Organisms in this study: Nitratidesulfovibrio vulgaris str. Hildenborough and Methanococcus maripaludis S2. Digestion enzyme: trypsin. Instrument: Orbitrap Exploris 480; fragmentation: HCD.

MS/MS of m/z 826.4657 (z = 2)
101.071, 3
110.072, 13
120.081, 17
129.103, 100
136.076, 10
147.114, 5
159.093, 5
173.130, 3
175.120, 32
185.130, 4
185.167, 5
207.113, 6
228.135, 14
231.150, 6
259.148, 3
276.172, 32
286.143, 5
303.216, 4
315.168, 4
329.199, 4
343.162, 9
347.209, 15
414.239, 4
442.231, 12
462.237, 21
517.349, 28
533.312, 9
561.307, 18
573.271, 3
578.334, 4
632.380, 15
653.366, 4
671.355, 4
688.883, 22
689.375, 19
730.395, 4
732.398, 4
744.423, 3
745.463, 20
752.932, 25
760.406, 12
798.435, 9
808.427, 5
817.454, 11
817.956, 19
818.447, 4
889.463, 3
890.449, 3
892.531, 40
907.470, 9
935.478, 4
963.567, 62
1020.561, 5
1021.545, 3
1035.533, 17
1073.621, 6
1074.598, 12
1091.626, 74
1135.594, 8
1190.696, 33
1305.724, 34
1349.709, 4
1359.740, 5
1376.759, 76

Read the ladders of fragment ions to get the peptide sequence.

From precursor m/z 826.4657 and charge 2+, the neutral mass comes to 1650.917 Da.

y series from the C-terminal end, starting value H2O + H+ (19.018):
y1 175.120: +156.102 = R
y2 303.216: +128.096 = K
y4 517.349: +214.133 = possibly L/I + T (order not shown)
y5 632.380: +115.031 = D
y6 745.463: +113.083 = L/I
y7 892.531: +147.068 = F
y8 963.567: +71.036 = A
y9 1091.626: +128.059 = Q
y10 1190.696: +99.070 = V
y11 1305.724: +115.028 = D
y12 1376.759: +71.035 = A
Remainder from the last y ion to MH+: 275.17 = possibly F + K (order not shown)

Starting from a proton (1.007), the b series reads from the N-terminus:
b2 276.172: +275.165 = possibly F + K (order not shown)
b3 347.209: +71.037 = A
b4 462.237: +115.028 = D
b5 561.307: +99.070 = V
b7 760.406: +199.099 = possibly A + Q (order not shown)
b8 907.470: +147.064 = F
b9 1020.561: +113.091 = L/I
b10 1135.594: +115.033 = D
b12 1349.709: +214.115 = possibly D + V, or L/I + T (order not shown)
What is left from the last b ion to MH+ less water: 284.20 = possibly K + R (order not shown)

Sequence with mass gaps: [275.165 Da]ADVQAFLD[214.115 Da]KR. Read L as L or I.

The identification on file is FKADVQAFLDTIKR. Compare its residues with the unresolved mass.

275.165 Da is FK, whose residues add up to 275.163.
214.115 Da is TI, whose residues add up to 214.132.
Whole peptide: calculated 1650.909 Da, measured 1650.917.

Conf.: almost certain, 99%
Ion assignments: 101.071 imm(Q) | 120.081 imm(F) | 175.120 y1 | 228.135 internal VQ | 259.148 b2-NH3 | 276.172 b2 | 286.143 internal ADV | 303.216 y2 | 315.168 internal KAD | 329.199 b3-H2O | 343.162 internal DVQ | 347.209 b3 | 414.239 internal KADV | 462.237 b4 | 517.349 y4 | 533.312 a5 | 561.307 b5 | 632.380 y5 | 653.366 y11^2 | 671.355 b6-H2O | 688.883 y12^2 | 744.423 y13-NH3^2 | 745.463 y6 | 752.932 y13^2 | 760.406 b7 | 817.454 precursor-H2O^2 | 817.956 precursor-NH3^2 | 889.463 b8-H2O | 890.449 b8-NH3 | 892.531 y7 | 907.470 b8 | 963.567 y8 | 1020.561 b9 | 1073.621 y9-H2O | 1074.598 y9-NH3 | 1091.626 y9 | 1135.594 b10 | 1190.696 y10 | 1305.724 y11 | 1349.709 b12 | 1359.740 y12-NH3 | 1376.759 y12